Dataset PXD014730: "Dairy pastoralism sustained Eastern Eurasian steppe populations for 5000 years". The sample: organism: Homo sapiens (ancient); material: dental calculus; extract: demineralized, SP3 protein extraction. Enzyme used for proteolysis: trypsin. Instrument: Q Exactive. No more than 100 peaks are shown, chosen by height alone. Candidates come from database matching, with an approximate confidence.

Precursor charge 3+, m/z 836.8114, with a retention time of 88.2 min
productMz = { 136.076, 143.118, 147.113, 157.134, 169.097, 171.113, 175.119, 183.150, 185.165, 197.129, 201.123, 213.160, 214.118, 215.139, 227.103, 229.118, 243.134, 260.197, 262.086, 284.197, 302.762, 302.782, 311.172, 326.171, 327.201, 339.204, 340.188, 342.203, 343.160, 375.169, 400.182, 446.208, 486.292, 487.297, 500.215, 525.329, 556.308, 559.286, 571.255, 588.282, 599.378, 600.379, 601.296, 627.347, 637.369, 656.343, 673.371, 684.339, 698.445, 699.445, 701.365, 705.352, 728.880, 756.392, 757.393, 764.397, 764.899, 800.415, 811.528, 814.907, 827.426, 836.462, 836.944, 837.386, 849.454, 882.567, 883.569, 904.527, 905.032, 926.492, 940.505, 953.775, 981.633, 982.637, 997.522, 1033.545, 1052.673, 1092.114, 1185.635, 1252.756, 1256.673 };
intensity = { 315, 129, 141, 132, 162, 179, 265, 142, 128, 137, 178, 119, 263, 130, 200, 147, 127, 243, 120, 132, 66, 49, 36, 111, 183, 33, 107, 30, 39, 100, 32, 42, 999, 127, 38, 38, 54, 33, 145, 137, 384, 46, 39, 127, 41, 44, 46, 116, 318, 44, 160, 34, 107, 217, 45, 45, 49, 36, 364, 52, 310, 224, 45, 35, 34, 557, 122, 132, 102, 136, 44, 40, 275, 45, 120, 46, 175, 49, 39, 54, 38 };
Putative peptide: AAALNM[Oxidation]IPTKTGAAQ[Deamidated]AVALVLPELK
P(correct): 98%
Modified residues: oxidation on M6 and deamidation on Q15
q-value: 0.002
Neutral mass: 2507.412 Da
Stretches of unproven order: N5-M6, P8-G12, A14-Q15, P22-E23
Peaks accounted for: int. AV-CO = 143.118; y1 = 147.113; int. AV = 171.113; int. LV-CO = 185.165; int. LV = 213.160; b3 = 214.118; int. EL-CO = 215.139; int. PE = 227.103; int. EL = 243.134; y2 = 260.197; int. NM[Oxidation] = 262.086; int. VAL = 284.197; b4 = 327.201; int. LPE = 340.188; int. AAQ[Deamidated]A = 343.160; int. LNM[Oxidation] = 375.169; int. ALNM[Oxidation] = 446.208; y4 = 486.292; y4 13C = 487.297; int. PTKTGA = 556.308; b6-NH3 = 571.255; b6 = 588.282; y5 = 599.378; y5 13C = 600.379; b7-CH4SO = 637.369; a7 = 673.371; b7-NH3 = 684.339; y6 = 698.445; y6 13C = 699.445; b7 = 701.365; b15²⁺ = 728.880; b16²⁺ = 764.397; b16²⁺ 13C = 764.899; y7 = 811.528; b18²⁺ = 849.454; y8 = 882.567; y8 13C = 883.569; y18²⁺ = 904.527; y18²⁺ 13C = 905.032; y9 = 981.633; y9 13C = 982.637; y10 = 1052.673; b12 = 1185.635; y12 = 1252.756; b13 = 1256.673